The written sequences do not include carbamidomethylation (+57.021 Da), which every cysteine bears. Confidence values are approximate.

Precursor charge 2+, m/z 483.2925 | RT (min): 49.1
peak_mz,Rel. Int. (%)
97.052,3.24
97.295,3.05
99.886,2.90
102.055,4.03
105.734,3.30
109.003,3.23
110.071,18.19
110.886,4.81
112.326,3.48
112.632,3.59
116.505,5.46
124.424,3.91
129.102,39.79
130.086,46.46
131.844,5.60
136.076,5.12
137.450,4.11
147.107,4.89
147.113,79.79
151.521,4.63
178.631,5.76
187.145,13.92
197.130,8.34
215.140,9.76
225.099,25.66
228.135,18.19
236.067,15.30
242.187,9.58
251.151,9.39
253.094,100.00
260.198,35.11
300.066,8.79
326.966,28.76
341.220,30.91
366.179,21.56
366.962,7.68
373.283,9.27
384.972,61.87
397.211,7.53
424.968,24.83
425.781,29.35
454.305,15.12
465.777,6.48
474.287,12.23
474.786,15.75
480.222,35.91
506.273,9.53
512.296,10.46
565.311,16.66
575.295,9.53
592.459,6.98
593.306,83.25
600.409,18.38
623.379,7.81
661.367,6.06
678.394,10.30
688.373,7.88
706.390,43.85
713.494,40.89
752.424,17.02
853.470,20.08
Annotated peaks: 147.113 y1, 260.198 y2, 373.283 y3, 600.409 y5, 713.494 y6, 425.781 y7 2+, 253.094 b2, 366.179 b3, 480.222 b4, 593.306 b5, 706.390 b6, 129.102 y1-H2O, 130.086 y1-NH3, 242.187 y2-H2O, 575.295 b5-H2O, 688.373 b6-H2O, 225.099 a2, 565.311 a5, 678.394 a6, 474.287 p-H2O 2+, 228.135 internal-LN, 251.151 internal-HL, 341.220 internal-LNL, 454.305 internal-LNLI, 110.071 H immonium
Match: DHLNLIIK, probability 0.99
PTMs: none
Elemental formula: C44H76N12O12
Monoisotopic mass: 964.5706 Da
Mass error: -0.1 ppm
Share of listed intensity explained: 68%
Source protein: Exonuclease 1 (PBANKA_1202100, A0A509ALQ1)
Protein positions: 1094-1101
Protein's organism: Plasmodium berghei
Stretches of unproven order: none

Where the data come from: organism=Plasmodium berghei ANKA. The protease here was trypsin. Acquisition was done on Orbitrap Fusion Lumos.